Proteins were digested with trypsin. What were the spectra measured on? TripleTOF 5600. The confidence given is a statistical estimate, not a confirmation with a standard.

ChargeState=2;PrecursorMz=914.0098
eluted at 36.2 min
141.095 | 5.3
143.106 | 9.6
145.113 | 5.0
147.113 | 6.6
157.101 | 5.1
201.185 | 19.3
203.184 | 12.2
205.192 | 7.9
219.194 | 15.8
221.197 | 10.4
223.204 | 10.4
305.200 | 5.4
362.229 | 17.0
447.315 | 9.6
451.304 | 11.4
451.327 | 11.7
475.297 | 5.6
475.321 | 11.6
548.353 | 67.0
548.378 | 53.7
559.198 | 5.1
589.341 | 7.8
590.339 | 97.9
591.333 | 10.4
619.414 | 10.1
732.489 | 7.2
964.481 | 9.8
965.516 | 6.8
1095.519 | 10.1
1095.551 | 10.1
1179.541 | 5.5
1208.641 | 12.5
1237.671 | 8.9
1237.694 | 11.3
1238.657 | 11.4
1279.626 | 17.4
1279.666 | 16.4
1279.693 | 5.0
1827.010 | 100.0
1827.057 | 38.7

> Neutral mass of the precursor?
It comes to 1826.005 Da, via (m/z − 1.00728) × 2.

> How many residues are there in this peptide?
Residue count: 11.

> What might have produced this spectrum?
[+304.2054]-GLDPYNMLAPK[+304.2054] (prob. 99%)

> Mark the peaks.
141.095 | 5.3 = ?
143.106 | 9.6 = ?
145.113 | 5.0 = ?
147.113 | 6.6 = ?
157.101 | 5.1 = ?
201.185 | 19.3 = ?
203.184 | 12.2 = ?
205.192 | 7.9 = ?
219.194 | 15.8 = ?
221.197 | 10.4 = ?
223.204 | 10.4 = ?
305.200 | 5.4 = ?
362.229 | 17.0 = b1
447.315 | 9.6 = a2
451.304 | 11.4 = ?
451.327 | 11.7 = y1
475.297 | 5.6 = ?
475.321 | 11.6 = b2
548.353 | 67.0 = ?
548.378 | 53.7 = y2
559.198 | 5.1 = ?
589.341 | 7.8 = ?
590.339 | 97.9 = b3
591.333 | 10.4 = ?
619.414 | 10.1 = y3
732.489 | 7.2 = y4
964.481 | 9.8 = ?
965.516 | 6.8 = ?
1095.519 | 10.1 = ?
1095.551 | 10.1 = b7
1179.541 | 5.5 = ?
1208.641 | 12.5 = b8
1237.671 | 8.9 = ?
1237.694 | 11.3 = y8
1238.657 | 11.4 = ?
1279.626 | 17.4 = ?
1279.666 | 16.4 = b9
1279.693 | 5.0 = ?
1827.010 | 100.0 = ?
1827.057 | 38.7 = ?

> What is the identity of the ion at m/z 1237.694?
The peak at m/z 1237.694 belongs to y8, i.e. the last 8 residues (PYNMLAPK), charge 1+.